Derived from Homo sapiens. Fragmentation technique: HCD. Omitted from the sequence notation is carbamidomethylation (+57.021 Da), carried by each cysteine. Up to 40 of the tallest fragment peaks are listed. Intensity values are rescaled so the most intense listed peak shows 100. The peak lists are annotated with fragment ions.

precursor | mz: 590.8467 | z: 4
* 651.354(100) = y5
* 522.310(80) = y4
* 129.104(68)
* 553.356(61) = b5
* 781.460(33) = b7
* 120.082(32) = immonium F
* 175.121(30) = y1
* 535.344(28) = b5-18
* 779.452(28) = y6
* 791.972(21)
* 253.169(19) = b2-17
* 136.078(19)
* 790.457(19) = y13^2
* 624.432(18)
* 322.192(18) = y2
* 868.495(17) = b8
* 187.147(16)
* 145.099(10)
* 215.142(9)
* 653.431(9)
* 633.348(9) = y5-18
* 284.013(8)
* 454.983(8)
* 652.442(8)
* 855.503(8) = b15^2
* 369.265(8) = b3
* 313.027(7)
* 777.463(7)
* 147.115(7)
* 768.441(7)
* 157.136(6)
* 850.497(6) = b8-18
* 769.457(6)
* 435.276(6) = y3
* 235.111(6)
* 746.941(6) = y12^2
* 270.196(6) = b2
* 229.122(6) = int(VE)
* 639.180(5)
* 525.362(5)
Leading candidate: LRVPSVESLFRSPIKESLFR, probability 99%
Formula: C108H178N30O29 | Precursor error: +8.5 ppm | Matched intensity: 67% | Taxon: Homo sapiens | Measured neutral mass: 2359.358 Da